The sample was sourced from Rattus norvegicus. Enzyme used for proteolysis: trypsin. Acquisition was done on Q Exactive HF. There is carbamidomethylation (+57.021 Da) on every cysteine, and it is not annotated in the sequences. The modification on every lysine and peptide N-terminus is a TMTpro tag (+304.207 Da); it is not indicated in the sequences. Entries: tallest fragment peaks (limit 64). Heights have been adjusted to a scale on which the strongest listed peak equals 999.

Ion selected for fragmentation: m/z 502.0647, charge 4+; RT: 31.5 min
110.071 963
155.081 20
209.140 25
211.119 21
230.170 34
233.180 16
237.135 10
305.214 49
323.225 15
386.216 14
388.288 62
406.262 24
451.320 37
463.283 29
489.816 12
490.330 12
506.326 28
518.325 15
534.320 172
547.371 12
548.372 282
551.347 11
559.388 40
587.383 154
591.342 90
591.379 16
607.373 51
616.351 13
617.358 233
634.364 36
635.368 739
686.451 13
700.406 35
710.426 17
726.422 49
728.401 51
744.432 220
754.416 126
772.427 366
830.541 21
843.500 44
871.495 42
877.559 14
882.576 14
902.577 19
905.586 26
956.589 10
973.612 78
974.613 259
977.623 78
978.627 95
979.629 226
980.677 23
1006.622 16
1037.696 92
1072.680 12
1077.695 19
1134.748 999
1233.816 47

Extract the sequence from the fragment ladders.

Precursor m/z = 502.0647, charge = 4+, neutral mass = 2004.230 Da.

Reading from the C-terminal end, the y series starts at water plus a proton (19.018):
y1 451.320: +432.302 = K(+304.21)
y2 548.372: +97.052 = P
y3 980.677: +432.305 = K(+304.21)
y4 1037.696: +57.019 = G
y5 1134.748: +97.052 = P
y6 1233.816: +99.068 = V
Interval from the last y ion to the full peptide (MH+): 771.42 = unidentified residues

b series, read from the N-terminus, beginning at a proton (1.007):
b1 406.262: +405.255 = T with the terminal +304.21
b2 463.283: +57.021 = G
b3 534.320: +71.037 = A
b4 635.368: +101.048 = T
b5 772.427: +137.059 = H
b6 871.495: +99.068 = V

The peptide TGATHVPGKPK is the match, with a theoretical mass of 2004.230 Da.

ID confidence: 99%
Fragment matches: imm H at 110.071, internal-PG at 155.081, internal-HV-CO at 209.140, internal-HV at 237.135, tag ion at 305.214, b1 at 406.262, y1 at 451.320, b2 at 463.283, internal-GK at 490.330, a3 at 506.326, b3 at 534.320, y2 at 548.372, internal-PGK at 587.383, a4 at 607.373, b4-H2O at 617.358, b4 at 635.368, internal-VPGK at 686.451, a5 at 744.432, b5-H2O at 754.416, b5 at 772.427, a6 at 843.500, b6 at 871.495, y3 at 980.677, y4 at 1037.696, y5 at 1134.748, y6 at 1233.816